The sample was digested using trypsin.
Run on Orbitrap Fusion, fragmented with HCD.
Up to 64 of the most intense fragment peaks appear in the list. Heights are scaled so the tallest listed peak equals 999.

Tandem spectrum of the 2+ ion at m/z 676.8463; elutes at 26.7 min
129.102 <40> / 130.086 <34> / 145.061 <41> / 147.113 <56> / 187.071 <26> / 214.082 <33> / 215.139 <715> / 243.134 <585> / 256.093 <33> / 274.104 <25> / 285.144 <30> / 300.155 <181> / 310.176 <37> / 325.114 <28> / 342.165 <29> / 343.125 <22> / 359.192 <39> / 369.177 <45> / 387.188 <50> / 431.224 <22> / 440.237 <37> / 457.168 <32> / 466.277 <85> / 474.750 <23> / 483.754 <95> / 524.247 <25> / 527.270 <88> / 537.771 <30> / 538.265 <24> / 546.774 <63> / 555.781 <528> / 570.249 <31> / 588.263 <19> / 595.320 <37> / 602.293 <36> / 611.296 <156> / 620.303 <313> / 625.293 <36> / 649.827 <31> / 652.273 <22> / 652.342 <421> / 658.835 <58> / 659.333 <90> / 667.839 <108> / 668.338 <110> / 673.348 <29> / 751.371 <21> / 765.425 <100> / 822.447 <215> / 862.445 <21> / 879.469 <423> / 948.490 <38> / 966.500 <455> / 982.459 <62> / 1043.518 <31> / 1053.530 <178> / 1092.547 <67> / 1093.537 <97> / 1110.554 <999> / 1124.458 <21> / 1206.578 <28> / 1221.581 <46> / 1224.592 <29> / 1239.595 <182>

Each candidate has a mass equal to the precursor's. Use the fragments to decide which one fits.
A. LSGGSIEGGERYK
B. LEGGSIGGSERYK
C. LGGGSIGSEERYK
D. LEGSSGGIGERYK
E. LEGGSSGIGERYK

Best fit: D

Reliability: 0.99
Peak assignments:
y1 147.113
y2 310.176
y3 466.277
y4 595.320
y5 652.342
y6 765.425
y7 822.447
y8 879.469
y8 2+ 440.237
y9 966.500
y9 2+ 483.754
y10 1053.530
y10 2+ 527.270
y11 1110.554
y11 2+ 555.781
y12 1239.595
y12 2+ 620.303
b2 243.134
b3 300.155
b4 387.188
b7 588.263
b11 1043.518
b12 1206.578
y1-H2O 129.102
y1-NH3 130.086
y8-NH3 862.445
y9-H2O 948.490
y9-H2O 2+ 474.750
y11-H2O 1092.547
y11-NH3 1093.537
y11-H2O 2+ 546.774
y12-H2O 1221.581
y12-H2O 2+ 611.296
b4-H2O 369.177
b7-H2O 570.249
a2 215.139
a4 359.192
precursor-H2O 2+ 667.839
int(GS) 145.061
int(EG) 187.071
int(EGS-H2O) 256.093
int(EGS) 274.104
precursor-H2O 2+ 13C 668.338